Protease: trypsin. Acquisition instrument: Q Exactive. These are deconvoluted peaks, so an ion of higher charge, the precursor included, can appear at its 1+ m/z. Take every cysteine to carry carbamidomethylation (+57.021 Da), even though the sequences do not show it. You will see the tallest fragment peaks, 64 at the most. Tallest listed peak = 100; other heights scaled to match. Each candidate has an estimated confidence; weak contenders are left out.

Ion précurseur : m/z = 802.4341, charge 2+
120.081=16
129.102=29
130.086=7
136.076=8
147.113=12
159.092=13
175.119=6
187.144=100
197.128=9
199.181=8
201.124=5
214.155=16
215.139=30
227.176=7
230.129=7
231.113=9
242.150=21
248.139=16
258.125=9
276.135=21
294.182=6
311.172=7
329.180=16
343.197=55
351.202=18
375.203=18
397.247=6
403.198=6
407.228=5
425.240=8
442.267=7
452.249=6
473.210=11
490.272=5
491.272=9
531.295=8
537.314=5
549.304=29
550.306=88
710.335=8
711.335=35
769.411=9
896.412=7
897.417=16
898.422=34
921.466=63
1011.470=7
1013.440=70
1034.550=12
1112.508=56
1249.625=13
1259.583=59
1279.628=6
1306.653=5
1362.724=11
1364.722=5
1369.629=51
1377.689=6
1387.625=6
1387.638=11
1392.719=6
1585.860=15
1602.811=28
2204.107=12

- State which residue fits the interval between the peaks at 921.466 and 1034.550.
  The interval measures 113.084 and matches leucine or isoleucine (L/I), residue mass 113.084.

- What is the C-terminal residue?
  Residue: lysine (K).

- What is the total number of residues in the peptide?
  The peptide is 14 residues long.

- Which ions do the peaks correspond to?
  - 120.081: F immonium
- 129.102: y1-H2O
- 130.086: y1-NH3
- 147.113: y1
- 214.155: a2
- 242.150: b2
- 311.172: b3-H2O
- 329.180: b3
- 425.240: b4-NH3
- 442.267: b4
- 711.335: y6
- 921.466: y8
- 1034.550: y9
- 1362.724: y12

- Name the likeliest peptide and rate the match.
  #1 QLSLQIPLQDFSSK | 0.90

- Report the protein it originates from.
  Uncharacterized protein (NEMVEDRAFT_v1g177334, A7RFX6), residues 140 to 153; it is shared, with other genes numbering 1.